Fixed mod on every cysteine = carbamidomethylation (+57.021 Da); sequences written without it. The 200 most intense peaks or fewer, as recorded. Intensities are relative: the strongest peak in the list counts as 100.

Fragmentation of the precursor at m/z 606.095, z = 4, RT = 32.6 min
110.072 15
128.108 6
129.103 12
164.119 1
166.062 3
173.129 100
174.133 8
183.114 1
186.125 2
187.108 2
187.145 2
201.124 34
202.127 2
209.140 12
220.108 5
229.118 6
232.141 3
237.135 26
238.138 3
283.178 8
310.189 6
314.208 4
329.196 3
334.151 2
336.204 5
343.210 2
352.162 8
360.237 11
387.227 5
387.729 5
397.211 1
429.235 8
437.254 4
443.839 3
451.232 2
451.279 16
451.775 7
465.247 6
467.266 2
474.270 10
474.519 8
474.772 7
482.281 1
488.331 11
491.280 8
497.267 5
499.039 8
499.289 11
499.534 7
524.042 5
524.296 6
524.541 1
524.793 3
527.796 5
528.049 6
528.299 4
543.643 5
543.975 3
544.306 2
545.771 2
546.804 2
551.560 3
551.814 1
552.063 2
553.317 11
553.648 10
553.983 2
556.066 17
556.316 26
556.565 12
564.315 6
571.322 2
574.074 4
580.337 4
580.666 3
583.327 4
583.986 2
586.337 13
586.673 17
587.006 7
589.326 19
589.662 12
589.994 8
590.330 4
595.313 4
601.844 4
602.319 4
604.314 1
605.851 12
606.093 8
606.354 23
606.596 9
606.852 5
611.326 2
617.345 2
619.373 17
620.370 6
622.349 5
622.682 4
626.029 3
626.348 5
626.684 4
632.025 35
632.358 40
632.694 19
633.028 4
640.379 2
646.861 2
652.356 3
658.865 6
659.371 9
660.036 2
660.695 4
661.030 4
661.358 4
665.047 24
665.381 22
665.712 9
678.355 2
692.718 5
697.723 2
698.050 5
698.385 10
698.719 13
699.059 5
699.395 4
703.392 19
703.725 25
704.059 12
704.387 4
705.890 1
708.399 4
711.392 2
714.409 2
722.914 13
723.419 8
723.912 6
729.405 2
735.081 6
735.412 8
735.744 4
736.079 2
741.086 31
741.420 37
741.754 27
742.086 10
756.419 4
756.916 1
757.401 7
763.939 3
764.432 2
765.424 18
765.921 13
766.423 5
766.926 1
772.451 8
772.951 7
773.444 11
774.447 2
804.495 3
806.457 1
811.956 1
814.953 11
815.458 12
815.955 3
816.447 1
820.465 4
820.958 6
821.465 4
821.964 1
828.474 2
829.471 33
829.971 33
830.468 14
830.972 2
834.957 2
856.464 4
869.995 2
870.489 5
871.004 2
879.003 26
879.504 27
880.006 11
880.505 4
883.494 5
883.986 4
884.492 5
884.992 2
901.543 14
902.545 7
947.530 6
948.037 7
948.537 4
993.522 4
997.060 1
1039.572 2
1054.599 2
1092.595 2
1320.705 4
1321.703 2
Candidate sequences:
- SILDVHVNVGGRSSVPGKMKGRK | 99%
Chemical formula: C103H181N35O30S
Calculated monoisotopic mass: 2420.3434 Da
Matched intensity: 66%
Protein's organism: Homo sapiens
Measured neutral mass: 2420.351 Da
Fragment annotation:
a2: 173.129
y18³⁺ iso1: 632.358
y21³⁺ iso1: 741.420
y18³⁺: 632.025
b2: 201.124
y16²⁺: 829.471
y16²⁺ iso1: 829.971
y21³⁺: 741.086
y21³⁺ iso2: 741.754
y17²⁺ iso1: 879.504
y17²⁺: 879.003
int VH: 237.135
y21⁴⁺ iso1: 556.316
y20³⁺ iso1: 703.725
y19³⁺: 665.047
y19³⁺ iso1: 665.381
y18³⁺ iso2: 632.694
y20³⁺: 703.392
y17³⁺ iso1: 586.673
y21⁴⁺: 556.066
y5: 619.373
y8²⁺: 451.279
imm(H): 110.072
y8: 901.543
y16²⁺ iso2: 830.468
y14²⁺: 722.914
y17³⁺: 586.337
y1-H2O: 129.103
y21⁴⁺ iso2: 556.565
y20³⁺ iso2: 704.059
int VH-CO: 209.140
y3: 360.237
y16³⁺: 553.317
y4: 488.331
y17²⁺ iso2: 880.006
y16³⁺ iso1: 553.648
y21³⁺ iso3: 742.086
y19³⁺ iso2: 665.712
b13-H2O²⁺ iso1: 659.371
y15²⁺: 772.451
y14²⁺ iso1: 723.419
int PGK: 283.178
parent⁴⁺: 606.093
int DVH: 352.162
a2 iso1: 174.133
b4: 429.235
y17³⁺ iso2: 587.006
y18²⁺ iso1: 948.037
y15²⁺ iso1: 772.951
y8 iso1: 902.545
y16-NH3²⁺: 820.958
y5²⁺: 310.189
y18²⁺: 947.530
int LDVH: 465.247
y20⁴⁺ iso1: 528.049
int LD: 229.118
b13-H2O²⁺: 658.865
int VHV: 336.204
y17-NH3²⁺: 870.489
y20⁴⁺: 527.796
parent-NH3⁴⁺: 601.844
y18³⁺ iso3: 633.028
y18²⁺ iso2: 948.537
y16-NH3²⁺ iso1: 821.465
y20⁴⁺ iso2: 528.299
b3: 314.208
y16-H2O²⁺: 820.465
y17²⁺ iso3: 880.505
int VH iso1: 238.138
y15-NH3²⁺: 763.939
y7: 804.495
y16²⁺ iso3: 830.972
y17-H2O²⁺: 869.995
int DVHV: 451.232
int GK: 186.125
b2 iso1: 202.127
int SV: 187.108
y16³⁺ iso2: 553.983
y3-NH3: 343.210
y14³⁺: 482.281
y19²⁺: 997.060
y16-NH3²⁺ iso2: 821.964
b2-H2O: 183.114

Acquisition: The sample was prepared from Homo sapiens. Fragmentation was done with HCD.